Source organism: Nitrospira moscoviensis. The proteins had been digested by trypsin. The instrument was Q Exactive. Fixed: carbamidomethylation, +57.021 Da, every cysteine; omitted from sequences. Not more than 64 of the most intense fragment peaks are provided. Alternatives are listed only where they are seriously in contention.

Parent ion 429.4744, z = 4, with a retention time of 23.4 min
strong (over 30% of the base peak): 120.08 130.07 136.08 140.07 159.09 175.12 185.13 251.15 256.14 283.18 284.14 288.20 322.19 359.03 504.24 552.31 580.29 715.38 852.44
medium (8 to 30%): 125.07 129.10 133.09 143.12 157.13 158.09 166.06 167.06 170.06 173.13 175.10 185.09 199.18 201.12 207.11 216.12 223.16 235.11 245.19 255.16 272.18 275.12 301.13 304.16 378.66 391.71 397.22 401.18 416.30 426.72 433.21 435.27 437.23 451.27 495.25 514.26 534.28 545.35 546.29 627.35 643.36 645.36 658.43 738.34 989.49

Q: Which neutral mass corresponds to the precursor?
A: Neutral mass = 4 × (m/z − 1.00728) = 1713.868 Da.

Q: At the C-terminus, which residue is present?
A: That is arginine (R).

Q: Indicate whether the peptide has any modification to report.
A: No, nothing to report.

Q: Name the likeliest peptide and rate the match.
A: ETVPWIHHYTYLR
Match probability: 0.99
Alternatives: none close

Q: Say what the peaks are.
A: 136.08 (immonium Y), 158.09 (y1-NH3), 159.09 (immonium W), 175.12 (y1), 288.20 (y2), 397.22 (internal PWI), 426.72 (y6 2+), 437.23 (internal WIH), 451.27 (y3), 495.25 (y7 2+), 514.26 (b12 3+), 534.28 (internal PWIH), 552.31 (y4), 715.38 (y5), 852.44 (y6), 989.49 (y7)

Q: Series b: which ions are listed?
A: b12.